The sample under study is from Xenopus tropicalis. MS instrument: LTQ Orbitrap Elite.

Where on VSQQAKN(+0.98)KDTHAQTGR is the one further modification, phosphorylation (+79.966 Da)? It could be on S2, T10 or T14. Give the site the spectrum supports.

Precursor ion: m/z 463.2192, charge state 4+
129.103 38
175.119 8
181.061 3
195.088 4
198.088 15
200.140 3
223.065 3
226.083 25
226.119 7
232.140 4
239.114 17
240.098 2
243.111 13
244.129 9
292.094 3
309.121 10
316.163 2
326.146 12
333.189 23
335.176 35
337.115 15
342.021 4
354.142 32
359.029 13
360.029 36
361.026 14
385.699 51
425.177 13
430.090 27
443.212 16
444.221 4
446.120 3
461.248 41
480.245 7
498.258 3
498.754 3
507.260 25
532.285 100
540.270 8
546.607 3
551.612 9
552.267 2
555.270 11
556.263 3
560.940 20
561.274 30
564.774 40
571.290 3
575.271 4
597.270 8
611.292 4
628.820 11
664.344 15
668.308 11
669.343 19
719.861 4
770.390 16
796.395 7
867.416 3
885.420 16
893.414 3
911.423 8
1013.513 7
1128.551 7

Site assignment: S2 (VS(+79.97)QQAKN(+0.98)KDTHAQTGR). Localization to S2 is in line with y7^2 at 385.699, y9^2 at 507.260 and y10^2 at 564.774; localization to T10 is not. Evidence: y7^2 at 385.699, y4 at 461.248 and y5 at 532.285. Fits S2. Does not fit T14.

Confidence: 99%
Peaks accounted for: {"175.119": "y1", "232.140": "y2", "333.189": "y3", "461.248": "y4", "532.285": "y5", "669.343": "y6", "335.176": "y6^2", "770.390": "y7", "385.699": "y7^2", "885.420": "y8", "443.212": "y8^2", "1013.513": "y9", "507.260": "y9^2", "1128.551": "y10", "564.774": "y10^2", "628.820": "y11^2", "664.344": "y12^2", "316.163": "y3-NH3", "444.221": "y4-NH3", "867.416": "y8-H2O", "498.258": "y9-H2O^2", "556.263": "y10-NH3^2", "719.861": "y13-NH3^2", "200.140": "AK internal", "239.114": "TH internal", "244.129": "KN(+0.98) internal", "354.142": "DTH internal", "425.177": "DTHA internal", "498.754": "y9-H2O^2+i"}